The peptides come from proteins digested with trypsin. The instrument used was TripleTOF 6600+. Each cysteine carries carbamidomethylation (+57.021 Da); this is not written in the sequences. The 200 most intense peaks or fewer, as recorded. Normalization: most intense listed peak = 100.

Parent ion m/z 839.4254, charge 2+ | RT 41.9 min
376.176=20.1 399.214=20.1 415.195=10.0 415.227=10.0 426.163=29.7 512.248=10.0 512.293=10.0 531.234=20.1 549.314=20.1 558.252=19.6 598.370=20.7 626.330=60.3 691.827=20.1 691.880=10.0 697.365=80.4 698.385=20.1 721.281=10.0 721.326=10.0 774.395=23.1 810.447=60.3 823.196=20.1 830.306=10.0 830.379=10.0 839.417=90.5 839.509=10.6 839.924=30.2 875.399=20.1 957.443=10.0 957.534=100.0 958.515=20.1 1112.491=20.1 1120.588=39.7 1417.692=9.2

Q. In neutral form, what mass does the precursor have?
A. Multiplying (m/z − 1.00728) by 2 gives a neutral mass of 1676.836 Da.

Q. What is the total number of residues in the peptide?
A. It has 14 residues.

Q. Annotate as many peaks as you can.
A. 399.214: y3, 426.163: internal FDY, 512.293: y4, 558.252: b5, 626.330: y5, 697.365: y6, 721.326: b6, 810.447: y7, 839.417: parent++, 839.924: parent++ iso1, 957.534: y8, 1120.588: y9

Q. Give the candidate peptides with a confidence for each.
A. (-17.03)-QAIFDYFLANIHSR
Match confidence: firm, 99%

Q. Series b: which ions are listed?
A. b5 and b6.

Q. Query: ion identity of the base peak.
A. What appears at m/z 957.534 is y8, namely the last 8 residues (FLANIHSR), charge 1+.

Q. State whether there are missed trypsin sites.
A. No missed cleavages.

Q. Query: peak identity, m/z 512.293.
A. Ion y4 is the peak at m/z 512.293: the last 4 residues (IHSR), charge 1+.